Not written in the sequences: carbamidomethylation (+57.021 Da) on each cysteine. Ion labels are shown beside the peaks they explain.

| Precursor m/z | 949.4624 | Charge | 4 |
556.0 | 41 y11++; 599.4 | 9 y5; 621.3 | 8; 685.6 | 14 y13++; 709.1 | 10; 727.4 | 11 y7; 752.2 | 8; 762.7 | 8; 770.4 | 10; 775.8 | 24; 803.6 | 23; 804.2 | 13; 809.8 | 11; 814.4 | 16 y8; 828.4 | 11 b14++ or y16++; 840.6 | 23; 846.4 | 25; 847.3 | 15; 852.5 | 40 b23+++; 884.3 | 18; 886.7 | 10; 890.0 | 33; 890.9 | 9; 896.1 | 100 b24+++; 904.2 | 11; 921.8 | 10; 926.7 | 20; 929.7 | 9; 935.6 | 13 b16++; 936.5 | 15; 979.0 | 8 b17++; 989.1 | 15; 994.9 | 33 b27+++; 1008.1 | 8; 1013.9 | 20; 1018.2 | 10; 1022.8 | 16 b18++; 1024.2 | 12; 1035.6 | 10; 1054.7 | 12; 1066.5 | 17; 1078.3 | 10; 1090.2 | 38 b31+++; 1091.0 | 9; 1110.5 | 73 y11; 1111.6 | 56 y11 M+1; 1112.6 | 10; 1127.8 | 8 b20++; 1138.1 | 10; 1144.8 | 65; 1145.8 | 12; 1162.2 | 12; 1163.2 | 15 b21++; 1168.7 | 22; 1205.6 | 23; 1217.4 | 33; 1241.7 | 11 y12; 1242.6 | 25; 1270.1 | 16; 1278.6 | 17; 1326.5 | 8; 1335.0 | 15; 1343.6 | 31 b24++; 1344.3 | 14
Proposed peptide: QM[+15.9949]PVHYGSQDLHFVTISSPLATQMPQASGAAYAFK
Match probability: 80%
Not ruled out: QMPVHYGSQDLHFVTISSPLATQM[+15.9949]PQASGAAYAFK (5%)
Neutral mass: 3793.820 Da

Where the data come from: The sample was obtained from Magallana gigas. Experimental condition: material: gill mitochondria; extract: phosphoprotein-enriched mitochondrial proteins. Digestion: trypsin. Fragment m/z values are accurate only to about 0.5.